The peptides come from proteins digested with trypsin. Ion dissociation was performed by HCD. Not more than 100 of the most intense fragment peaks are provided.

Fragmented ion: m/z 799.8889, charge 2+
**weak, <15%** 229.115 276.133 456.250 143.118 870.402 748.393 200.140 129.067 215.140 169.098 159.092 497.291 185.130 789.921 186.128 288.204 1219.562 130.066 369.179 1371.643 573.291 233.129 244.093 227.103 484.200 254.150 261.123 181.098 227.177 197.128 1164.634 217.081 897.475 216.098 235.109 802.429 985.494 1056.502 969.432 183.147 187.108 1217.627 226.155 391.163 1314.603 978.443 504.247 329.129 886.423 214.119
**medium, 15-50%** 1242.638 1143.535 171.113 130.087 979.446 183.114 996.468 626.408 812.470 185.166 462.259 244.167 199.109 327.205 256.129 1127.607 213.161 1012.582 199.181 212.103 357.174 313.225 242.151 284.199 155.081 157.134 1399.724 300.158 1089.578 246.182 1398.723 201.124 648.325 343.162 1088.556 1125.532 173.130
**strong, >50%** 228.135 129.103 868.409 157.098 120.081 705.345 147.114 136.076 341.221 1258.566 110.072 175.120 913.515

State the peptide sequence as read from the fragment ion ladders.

Precursor: m/z 799.8889; charge: 2+; neutral mass: 1597.763 Da.

Reading from the C-terminal end, the y series starts at water plus a proton (19.018):
y1 147.114: +128.096 = K
y2 246.182: +99.068 = V
y4 462.259: +216.077 = a gap that could be C + L/I, or D + T, or E + S
y? 648.325: +186.066 = a gap that could be W, or A + D, or E + G
y? 705.345: +57.020 = G
y? 868.409: +163.064 = Y
y? 996.468: +128.059 = Q
y? 1143.535: +147.067 = F
y? 1258.566: +115.031 = D
y? 1371.643: +113.077 = L/I
End of the y ladder to MH+: 227.13 = a gap that could be A + R, or L/I + N, or Q + V

b-ion series, N-terminus onward, starting at 1.007 (a proton):
b? 157.098: +156.091 = a gap that could be R, or G + V
b? 228.135: +71.037 = A
b? 341.221: +113.086 = L/I
b? 456.250: +115.029 = D

Partial sequence: <gap 156.091>ALDFQYG<gap 186.066><gap 216.077>VK. L stands for leucine or isoleucine, which have the same mass.

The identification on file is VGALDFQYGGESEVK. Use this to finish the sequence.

156.091 = VG (calculated 156.090)
186.066 = GE (calculated 186.064)
216.077 = SE (calculated 216.075)
The whole peptide comes to 1597.762 Da, against 1597.763 measured.

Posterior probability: 99%
Fragment annotation: b3 at 228.135 | a2 at 129.103 | y8 at 868.409 | b2 at 157.098 | imm. F at 120.081 | y7 at 705.345 | y1 at 147.114 | imm. Y at 136.076 | b4 at 341.221 | y11 at 1258.566 | y10 at 1143.535 | y1-NH3 at 130.087 | y9-NH3 at 979.446 | y9 at 996.468 | y4 at 462.259 | a4 at 313.225 | internal GAL at 242.151 | internal AL-CO at 157.134 | internal ALD at 300.158 | y2 at 246.182 | y6 at 648.325 | y10-H2O at 1125.532 | internal FQ at 276.133 | b5 at 456.250 | a3 at 200.140 | internal GA at 129.067 | internal AL at 185.130 | y12 at 1371.643 | y5-H2O at 573.291 | internal GGE at 244.093 | internal ES at 217.081 | internal DFQ at 391.163 | internal LDFQ at 504.247